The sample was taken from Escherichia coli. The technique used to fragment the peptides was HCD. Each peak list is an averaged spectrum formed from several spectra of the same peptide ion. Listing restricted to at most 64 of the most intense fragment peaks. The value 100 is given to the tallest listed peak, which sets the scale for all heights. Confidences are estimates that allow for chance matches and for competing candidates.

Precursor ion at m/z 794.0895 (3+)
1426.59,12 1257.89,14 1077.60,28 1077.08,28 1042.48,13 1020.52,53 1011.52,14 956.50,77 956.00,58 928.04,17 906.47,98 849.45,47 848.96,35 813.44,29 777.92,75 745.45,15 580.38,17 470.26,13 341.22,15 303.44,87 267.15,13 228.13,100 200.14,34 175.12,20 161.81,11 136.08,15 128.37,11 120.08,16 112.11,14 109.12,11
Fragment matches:
| m/z | ion |
|---|---|
| 175.12 | y1 +R |
| 777.92 | y13++ |
| 813.44 | y14++ +A |
| 848.96 | y15++ +A |
| 906.47 | y16++ +D |
| 956.00 | y17++ +V |
| 1077.08 | y19++ +IE |
| 228.13 | b2 +LN |
| 341.22 | b3 +I |
| 470.26 | b4 +E |
| 1020.52 | b10 |
| 1011.52 | y18-H2O++ |
| 200.14 | a2 |
| 849.45 | y15++ M+1 |
| 956.50 | y17++ M+1 |
Match: LNIEVDAAPPVDLTRVLEEMR [good]
Modifications: none
Molecular formula: C103H174N28O34S
Calculated monoisotopic mass: 2379.2468 Da
Explained intensity: 70%
Cleavages seen: 9 of 20
Order not shown by the fragments: L1-N2, V11-M20